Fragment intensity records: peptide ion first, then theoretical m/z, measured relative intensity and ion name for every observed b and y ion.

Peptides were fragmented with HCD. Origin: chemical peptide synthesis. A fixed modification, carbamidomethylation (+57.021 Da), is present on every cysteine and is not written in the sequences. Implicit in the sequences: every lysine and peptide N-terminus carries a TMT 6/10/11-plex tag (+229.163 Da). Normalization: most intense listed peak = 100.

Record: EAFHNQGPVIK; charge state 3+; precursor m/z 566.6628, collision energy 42
343.24 2 y4 2+
357.69 28 b4 2+
359.21 14 b1
376.28 58 y1
414.71 34 b5 2+
430.25 49 b2
478.74 4 b6 2+
489.36 50 y2
507.25 7 b7 2+
555.78 1 b8 2+
577.32 100 b3
588.43 15 y3
605.31 1 b9 2+
685.48 22 y4
714.38 12 b4
742.50 21 y5
828.42 5 b5
870.56 2 y6
956.48 1 b6
984.60 1 y7
1013.50 1 b7

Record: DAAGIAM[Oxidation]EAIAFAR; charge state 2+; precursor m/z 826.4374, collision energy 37
175.12 58 y1
246.16 10 y2
345.20 100 b1
393.22 11 y3
416.23 59 b2
464.26 17 y4
487.27 55 b3
544.29 68 b4
577.35 10 y5
648.38 47 y6
657.38 75 b5
728.41 62 b6
777.43 22 y7
875.45 6 b7
924.46 1 y8
995.50 6 y9
1004.49 7 b8
1075.53 12 b9
1108.58 1 y10
1165.60 5 y11
1188.61 5 b10
1236.64 4 y12
1259.65 3 b11
1307.68 5 y13
1406.72 1 b12
1477.76 2 b13

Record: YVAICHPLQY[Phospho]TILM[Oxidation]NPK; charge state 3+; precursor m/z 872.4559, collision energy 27
376.28 23 y1
393.23 5 b1
473.33 100 y2
487.26 27 b6 2+
492.30 6 b2
535.79 5 b7 2+
587.37 56 y3
592.33 50 b8 2+
656.36 59 b9 2+
676.42 12 b4
716.86 5 y9 2+
734.41 42 y4
777.87 40 b10 2+
821.93 78 y11 2+
828.40 58 b11 2+
836.45 25 b5
847.49 66 y5
884.94 69 b12 2+
890.46 10 y12 2+
941.48 81 b13 2+
960.57 11 y6
973.51 67 b6
1015.00 33 b14 2+
1061.62 13 y7
1072.02 44 b15 2+
1304.65 12 y8

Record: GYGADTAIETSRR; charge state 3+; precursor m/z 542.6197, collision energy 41
166.11 3 y2 2+
175.12 100 y1
209.63 4 y3 2+
260.15 38 y4 2+
287.19 14 b1
324.67 10 y5 2+
331.22 3 y2
381.22 18 y6 2+
416.74 11 y7 2+
418.25 5 y3
450.26 14 b2
467.26 68 y8 2+
507.28 31 b3
519.30 13 y4
524.77 2 y9 2+
560.29 1 y10 2+
578.31 32 b4
588.80 5 y11 2+
648.34 12 y5
670.33 3 y12 2+
693.34 69 b5
726.37 8 b12 2+
761.43 5 y6
794.39 22 b6
832.46 2 y7
865.43 22 b7
933.51 2 y8
978.51 2 b8
1107.55 1 b9

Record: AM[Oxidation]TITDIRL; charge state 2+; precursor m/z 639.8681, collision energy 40
288.20 64 y2
301.21 15 b1
401.29 100 y3
448.24 2 b2
516.31 3 y4
549.29 3 b3
617.36 3 y5
662.37 2 b4
730.45 10 y6
831.49 3 y7
878.45 10 b6

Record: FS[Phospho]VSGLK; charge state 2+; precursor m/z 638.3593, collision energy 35
376.28 90 y1
377.24 100 b1
489.36 20 y2
544.24 21 b2
633.41 82 y4
643.31 2 b3
730.34 2 b4
732.48 44 y5
787.36 1 b5
899.48 2 y6
900.44 4 b6

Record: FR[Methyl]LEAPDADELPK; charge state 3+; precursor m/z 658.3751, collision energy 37
237.17 21 y2 2+
274.18 1 b2 2+
293.71 2 y3 2+
376.28 17 y1
395.24 11 b4 2+
430.76 4 b5 2+
473.33 100 y2
479.29 3 b6 2+
536.80 44 b7 2+
572.32 5 b8 2+
586.41 10 y3
629.84 55 b9 2+
694.36 42 b10 2+
715.46 7 y4
750.90 8 b11 2+
789.48 3 b4
830.48 4 y5
860.52 4 b5
901.52 9 y6
1072.60 5 b7
1113.60 2 y8
1258.66 7 b9
1387.71 8 b10
1500.79 4 b11

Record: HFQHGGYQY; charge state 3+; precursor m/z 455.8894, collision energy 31
182.08 25 y1
321.68 4 b3 2+
367.23 8 b1
390.21 16 b4 2+
418.72 36 b5 2+
447.23 100 b6 2+
514.30 11 b2
528.76 21 b7 2+
592.79 7 b8 2+
642.36 35 b3
779.42 5 b4
893.46 2 b6